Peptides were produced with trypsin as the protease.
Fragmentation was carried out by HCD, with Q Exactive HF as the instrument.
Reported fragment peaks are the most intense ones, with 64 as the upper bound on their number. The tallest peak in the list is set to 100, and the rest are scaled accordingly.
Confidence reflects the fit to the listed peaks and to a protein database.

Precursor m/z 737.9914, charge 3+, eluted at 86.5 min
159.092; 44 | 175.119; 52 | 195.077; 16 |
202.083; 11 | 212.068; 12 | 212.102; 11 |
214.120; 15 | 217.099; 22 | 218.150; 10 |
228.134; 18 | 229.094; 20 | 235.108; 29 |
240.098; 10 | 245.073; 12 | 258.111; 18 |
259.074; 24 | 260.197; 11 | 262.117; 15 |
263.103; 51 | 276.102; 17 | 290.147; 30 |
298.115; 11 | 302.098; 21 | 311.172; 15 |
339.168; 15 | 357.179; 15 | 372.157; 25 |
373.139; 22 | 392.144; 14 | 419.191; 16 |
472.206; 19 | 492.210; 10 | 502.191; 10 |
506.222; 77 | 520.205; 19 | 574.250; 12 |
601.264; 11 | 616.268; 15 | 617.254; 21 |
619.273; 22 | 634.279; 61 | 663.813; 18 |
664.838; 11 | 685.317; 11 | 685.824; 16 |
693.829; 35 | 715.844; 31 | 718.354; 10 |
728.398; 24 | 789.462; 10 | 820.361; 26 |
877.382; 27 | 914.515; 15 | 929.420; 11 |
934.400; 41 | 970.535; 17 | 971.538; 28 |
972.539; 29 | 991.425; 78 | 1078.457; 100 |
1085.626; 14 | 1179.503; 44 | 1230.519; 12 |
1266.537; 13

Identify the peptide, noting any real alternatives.
  FDEGAVVNNSTSGGGWQSEDR - very high, 99%

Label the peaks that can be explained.
y1 +R at 175.119; y2 +D at 290.147; y3 +E at 419.191; y4 +S at 506.222; y5 +Q at 634.279; y6 +W at 820.361; y7 +G at 877.382; y8 +G at 934.400; y9 +G at 991.425; y10 +S at 1078.457; y11 +T at 1179.503; y12 +S at 1266.537; b2 +FD at 263.103; b3 +E at 392.144; b5 +GA at 520.205; b6 +V at 619.273; y5-H2O at 616.268; y5-NH3 at 617.254; b5-H2O at 502.191; b6-H2O at 601.264; a2 at 235.108; a5 at 492.210; NS internal at 202.083; VN internal at 214.120; GAV internal at 228.134; NN internal at 229.094; EGA-H2O internal at 240.098; EGA internal at 258.111; DEG internal at 302.098; EGAV internal at 357.179; DEGA internal at 373.139; immonium W at 159.092